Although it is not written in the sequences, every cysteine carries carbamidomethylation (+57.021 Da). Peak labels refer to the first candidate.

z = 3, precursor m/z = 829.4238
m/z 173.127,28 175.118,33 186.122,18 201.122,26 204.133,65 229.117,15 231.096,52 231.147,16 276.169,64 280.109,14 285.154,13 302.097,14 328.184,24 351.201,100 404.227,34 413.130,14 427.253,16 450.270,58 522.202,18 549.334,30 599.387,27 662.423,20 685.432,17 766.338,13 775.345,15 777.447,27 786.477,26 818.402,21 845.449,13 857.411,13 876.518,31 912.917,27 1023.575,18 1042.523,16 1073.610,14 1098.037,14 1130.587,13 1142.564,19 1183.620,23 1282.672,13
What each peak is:
* 351.201 = y3
* 204.133 = y2
* 276.169 = b2
* 450.270 = y4
* 404.227 = b3
* 876.518 = y8
* 549.334 = y5
* 912.917 = b15++
* 777.447 = y7
* 201.122 = int. EV-CO
* 328.184 = int. VDI
* 1183.620 = y10
* 818.402 = b7
* 662.423 = y6
* 1023.575 = y9
* 522.202 = int. CFVD
* 186.122 = y2-H2O
* 427.253 = int. VDIV
* 229.117 = int. EV
* 302.097 = int. GDE
* 1282.672 = y11
Putative IDs:
* FKQGDELKEEVCFVDIVVFGK | 0.99
Mods: only the fixed ones; Theoretical neutral mass: 2485.2563 Da; Precursor mass error: -2.7 ppm; Bonds covered: 13 of 20; Source protein: Single-stranded DNA-binding protein (ssb, A0A0K2G806); Position in protein: 39-59; Neutral mass: 2485.250 Da

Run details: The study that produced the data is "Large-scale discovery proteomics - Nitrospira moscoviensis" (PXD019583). Species: Nitrospira moscoviensis. The protease used was trypsin. Spectra from Q Exactive.